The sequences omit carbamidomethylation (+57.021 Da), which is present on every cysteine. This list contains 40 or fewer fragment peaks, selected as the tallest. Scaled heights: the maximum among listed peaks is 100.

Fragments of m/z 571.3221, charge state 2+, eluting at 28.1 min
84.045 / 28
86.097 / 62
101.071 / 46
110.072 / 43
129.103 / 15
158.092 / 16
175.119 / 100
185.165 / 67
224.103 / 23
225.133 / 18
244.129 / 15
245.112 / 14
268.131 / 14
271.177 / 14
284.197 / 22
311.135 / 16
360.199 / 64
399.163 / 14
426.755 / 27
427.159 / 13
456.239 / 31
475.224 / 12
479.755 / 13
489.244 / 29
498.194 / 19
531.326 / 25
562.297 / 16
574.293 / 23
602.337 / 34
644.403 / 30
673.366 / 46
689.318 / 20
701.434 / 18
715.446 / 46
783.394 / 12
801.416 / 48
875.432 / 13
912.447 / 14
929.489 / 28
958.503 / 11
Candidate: VIQQALENAR
Certainty: 0.99
Other contenders: nothing close
PTMs: none
Formula: C48H84N16O16
Error: +4.0 ppm
Backbone bonds with an ion: 7 of 9
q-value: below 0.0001
Residues whose order the peaks leave open: V1-I2, N8-A9
Ions assigned:
imm E-H2O: 84.045
imm L/I: 86.097
imm Q: 101.071
y1-NH3: 158.092
y1: 175.119
a2: 185.165
y3: 360.199
y8-H2O 2+: 456.239
y4: 489.244
y5: 602.337
y6: 673.366
y7: 801.416
y8-NH3: 912.447
y8: 929.489

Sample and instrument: This one is from Streptomyces peucetius subsp. caesius. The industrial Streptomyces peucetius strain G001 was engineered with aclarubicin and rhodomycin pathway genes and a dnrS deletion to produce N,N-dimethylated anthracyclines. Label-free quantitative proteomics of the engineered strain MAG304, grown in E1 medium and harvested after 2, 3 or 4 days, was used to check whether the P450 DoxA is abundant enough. Proteins were subjected to digestion with trypsin. Recorded with HCD fragmentation (instrument: Q Exactive HF).